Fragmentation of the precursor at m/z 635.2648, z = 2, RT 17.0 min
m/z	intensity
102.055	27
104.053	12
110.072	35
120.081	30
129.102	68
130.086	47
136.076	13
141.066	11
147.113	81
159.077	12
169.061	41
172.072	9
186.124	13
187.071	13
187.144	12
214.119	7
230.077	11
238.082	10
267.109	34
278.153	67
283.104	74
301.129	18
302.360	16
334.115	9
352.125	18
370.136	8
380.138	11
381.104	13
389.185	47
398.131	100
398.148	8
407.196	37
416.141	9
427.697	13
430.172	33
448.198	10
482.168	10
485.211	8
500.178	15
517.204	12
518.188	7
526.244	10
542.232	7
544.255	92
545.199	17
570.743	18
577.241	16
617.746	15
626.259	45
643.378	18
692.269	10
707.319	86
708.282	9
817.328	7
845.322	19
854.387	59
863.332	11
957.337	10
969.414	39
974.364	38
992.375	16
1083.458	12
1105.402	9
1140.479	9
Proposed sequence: EGNDFYHEMK
Match confidence: firm
Mods: none
Chemical formula: C55H76N14O19S
Calculated mass: 1268.5132 Da
Mass error: +1.5 ppm
Share of listed intensity explained: 86%
Bond coverage: 9 of 9
Protein: ATP synthase subunit beta (atpD, Q5ZRA1)
Position in protein: 184-193
Species: Legionella pneumophila
Order not fixed by the main ion series: none
Explained peaks:
| m/z | ion |
|---|---|
| 398.131 | b(4)-H2O |
| 544.255 | y(4) |
| 707.319 | y(5) |
| 147.113 | y(1) |
| 283.104 | b(3)-H2O |
| 129.102 | y(1)-H2O |
| 278.153 | y(2) |
| 854.387 | y(6) |
| 130.086 | y(1)-NH3 |
| 389.185 | y(3)-H2O |
| 626.259 | precursor-H2O++ |
| 169.061 | b(2)-H2O |
| 969.414 | y(7) |
| 974.364 | b(8)-H2O |
| 407.196 | y(3) |
| 110.072 | Imm-H |
| 267.109 | internal HE |
| 430.172 | internal YHE |
| 120.081 | Imm-F |
| 102.055 | a(1) |
| 845.322 | b(7)-H2O |
| 570.743 | y(9)++ |
| 301.129 | internal YH |
| 545.199 | b(5)-H2O |
| 992.375 | b(8) |
| 577.241 | internal FYHE |
| 187.071 | b(2) |
| 427.697 | y(6)++ |
| 136.076 | Imm-Y |
| 104.053 | Imm-M |
| 1083.458 | y(8) |
| 159.077 | a(2) |
| 863.332 | b(7) |
| 380.138 | internal HEM-H2O |
| 230.077 | internal ND |
| 526.244 | y(4)-H2O |
| 448.198 | internal FYH |
| 172.072 | internal GN |
| 1105.402 | b(9)-H2O |
| 416.141 | b(4) |
| 1140.479 | y(9) |
| 485.211 | y(7)++ |
| 398.148 | internal HEM |
| 542.232 | y(8)++ |

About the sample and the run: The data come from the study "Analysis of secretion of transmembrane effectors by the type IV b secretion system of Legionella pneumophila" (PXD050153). Sample organism: Legionella pneumophila. Enzyme: trypsin. MS instrument: Q Exactive | fragmentation: HCD.